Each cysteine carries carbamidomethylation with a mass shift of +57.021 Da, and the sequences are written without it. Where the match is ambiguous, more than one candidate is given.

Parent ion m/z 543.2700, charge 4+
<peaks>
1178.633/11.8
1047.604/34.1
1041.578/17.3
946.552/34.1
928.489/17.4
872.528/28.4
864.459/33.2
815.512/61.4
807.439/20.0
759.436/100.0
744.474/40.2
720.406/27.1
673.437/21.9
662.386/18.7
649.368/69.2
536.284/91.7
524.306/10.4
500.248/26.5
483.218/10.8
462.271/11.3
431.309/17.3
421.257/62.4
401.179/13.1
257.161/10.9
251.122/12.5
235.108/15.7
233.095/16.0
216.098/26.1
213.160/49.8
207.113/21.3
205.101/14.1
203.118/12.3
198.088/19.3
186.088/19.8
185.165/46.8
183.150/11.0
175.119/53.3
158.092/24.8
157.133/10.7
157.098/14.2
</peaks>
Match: NATNVEQ(+0.98)SFMTMAAEIKKR (confidence 0.75) / NATNVEQSFMTMAAEIKKR isolated at M+1 (confidence 0.20)
The 1 Da shift has two readings: isotope or deamidation.
Source protein: Ras-related protein Rab-1A (RAB1A, P62820)
Position in protein: 157-175
Species: Homo sapiens
Fragment assignments for the leading candidate:
<peaks>
1178.633/11.8 [y10]
1047.604/34.1 [y9]
1041.578/17.3 [unassigned]
946.552/34.1 [y8]
928.489/17.4 [unassigned]
872.528/28.4 [unassigned]
864.459/33.2 [unassigned]
815.512/61.4 [y7]
807.439/20.0 [unassigned]
759.436/100.0 [unassigned]
744.474/40.2 [y6]
720.406/27.1 [unassigned]
673.437/21.9 [y5]
662.386/18.7 [unassigned]
649.368/69.2 [unassigned]
536.284/91.7 [unassigned]
524.306/10.4 [y9++]
500.248/26.5 [b5]
483.218/10.8 [b5-NH3]
462.271/11.3 [unassigned]
431.309/17.3 [y3]
421.257/62.4 [unassigned]
401.179/13.1 [b4]
257.161/10.9 [unassigned]
251.122/12.5 [unassigned]
235.108/15.7 [unassigned]
233.095/16.0 [unassigned]
216.098/26.1 [unassigned]
213.160/49.8 [unassigned]
207.113/21.3 [unassigned]
205.101/14.1 [unassigned]
203.118/12.3 [unassigned]
198.088/19.3 [unassigned]
186.088/19.8 [b2]
185.165/46.8 [unassigned]
183.150/11.0 [unassigned]
175.119/53.3 [y1]
158.092/24.8 [a2]
157.133/10.7 [unassigned]
157.098/14.2 [unassigned]
</peaks>

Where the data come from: Sample species: Homo sapiens. Sample conditions: material: colon mucosa biopsy (sigmoid); clinical group: ulcerative colitis (non-inflamed tissue); method: nanoLC C18, Q Exactive Plus, positive DDA, label-free. Enzyme used for proteolysis: trypsin. The fragmentation method was HCD.